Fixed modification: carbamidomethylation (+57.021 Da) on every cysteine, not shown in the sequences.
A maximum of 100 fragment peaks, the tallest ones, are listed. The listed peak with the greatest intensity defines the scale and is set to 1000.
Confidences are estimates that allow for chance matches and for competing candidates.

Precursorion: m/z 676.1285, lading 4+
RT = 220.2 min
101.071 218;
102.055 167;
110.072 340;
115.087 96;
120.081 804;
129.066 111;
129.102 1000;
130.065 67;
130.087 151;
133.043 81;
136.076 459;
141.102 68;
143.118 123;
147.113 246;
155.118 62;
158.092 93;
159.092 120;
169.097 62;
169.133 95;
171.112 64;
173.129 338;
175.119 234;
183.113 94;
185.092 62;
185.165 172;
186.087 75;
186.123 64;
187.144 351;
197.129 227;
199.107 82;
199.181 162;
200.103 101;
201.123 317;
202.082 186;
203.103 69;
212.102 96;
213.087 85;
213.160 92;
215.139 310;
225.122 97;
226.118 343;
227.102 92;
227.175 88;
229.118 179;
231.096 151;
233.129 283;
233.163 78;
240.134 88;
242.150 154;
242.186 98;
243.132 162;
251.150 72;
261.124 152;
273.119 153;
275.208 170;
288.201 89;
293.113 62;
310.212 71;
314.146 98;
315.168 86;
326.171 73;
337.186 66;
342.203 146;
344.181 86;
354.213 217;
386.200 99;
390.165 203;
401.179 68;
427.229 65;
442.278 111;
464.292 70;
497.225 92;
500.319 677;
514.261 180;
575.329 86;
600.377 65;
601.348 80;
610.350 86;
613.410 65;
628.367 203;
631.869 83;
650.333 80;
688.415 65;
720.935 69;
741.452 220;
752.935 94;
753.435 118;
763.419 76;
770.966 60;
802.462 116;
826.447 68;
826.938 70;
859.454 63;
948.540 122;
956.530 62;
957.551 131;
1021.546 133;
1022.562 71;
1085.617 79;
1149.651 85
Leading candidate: ISNAQLQTELVEILKNM[Oxidation]FLPQKK, confident
Modifications: oxidation on M17 | Share of listed intensity explained: 45% | Cleavages seen: 14 of 22 | Taxon: Homo sapiens | Observed mass: 2700.485 Da
Peaks accounted for: 101.071 imm. Q; 102.055 imm. E; 120.081 imm. F; 129.102 y1-H2O+; 130.087 y1-NH3+; 147.113 y1+; 173.129 a2+; 183.113 b2-H2O+; 201.123 b2+; 242.150 y4-NH3++; 273.119 internal SNA; 275.208 y2+; 314.146 internal NAQ; 315.168 b3+; 326.171 internal TEL-H2O; 342.203 internal ELV; 344.181 internal TEL; 354.213 internal PQK; 386.200 b4+; 401.179 internal SNAQ; 427.229 internal NAQL; 500.319 y4+; 514.261 b5+; 575.329 y9++; 613.410 y5+; 631.869 y10++; 688.415 y11++; 720.935 y12-CH4SO++; 752.935 y12++; 753.435 y12++ M+1; 802.462 y13++; 957.551 y8-CH4SO+; 1021.546 y8+; 1085.617 y18-H2O++; 1149.651 y9+

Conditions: Species sampled: Homo sapiens. Conditions of this sample: material: primary fibroblasts; treatment: interleukin 1-beta; extract: cytoplasmic fraction; method: Q Exactive, data-dependent, label-free. Digestion protease: trypsin. Fragmentation technique: HCD.